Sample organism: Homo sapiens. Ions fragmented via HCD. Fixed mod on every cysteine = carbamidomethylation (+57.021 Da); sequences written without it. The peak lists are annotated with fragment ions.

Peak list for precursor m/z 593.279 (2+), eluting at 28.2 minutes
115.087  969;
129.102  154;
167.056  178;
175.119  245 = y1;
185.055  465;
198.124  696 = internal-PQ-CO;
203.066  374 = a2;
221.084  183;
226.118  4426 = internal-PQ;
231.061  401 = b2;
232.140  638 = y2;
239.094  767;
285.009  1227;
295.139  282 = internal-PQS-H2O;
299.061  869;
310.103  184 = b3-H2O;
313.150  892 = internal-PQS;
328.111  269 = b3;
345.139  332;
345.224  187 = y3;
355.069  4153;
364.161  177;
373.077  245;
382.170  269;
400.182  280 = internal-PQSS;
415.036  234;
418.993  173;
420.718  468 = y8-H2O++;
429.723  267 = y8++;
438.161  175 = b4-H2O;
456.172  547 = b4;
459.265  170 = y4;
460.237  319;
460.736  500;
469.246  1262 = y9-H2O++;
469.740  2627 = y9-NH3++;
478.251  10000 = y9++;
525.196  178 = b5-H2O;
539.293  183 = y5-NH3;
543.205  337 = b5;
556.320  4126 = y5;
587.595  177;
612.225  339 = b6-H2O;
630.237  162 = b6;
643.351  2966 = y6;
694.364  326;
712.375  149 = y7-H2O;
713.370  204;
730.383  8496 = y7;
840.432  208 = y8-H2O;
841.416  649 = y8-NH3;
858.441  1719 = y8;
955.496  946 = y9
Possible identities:
1. DDPQSSPNLGR	99%
Molecular formula: C47H76N16O20
Calculated monoisotopic mass: 1184.5422 Da
Intensity explained: 79%
Bonds covered: 9 of 10
Species: Homo sapiens
Observed mass: 1184.543 Da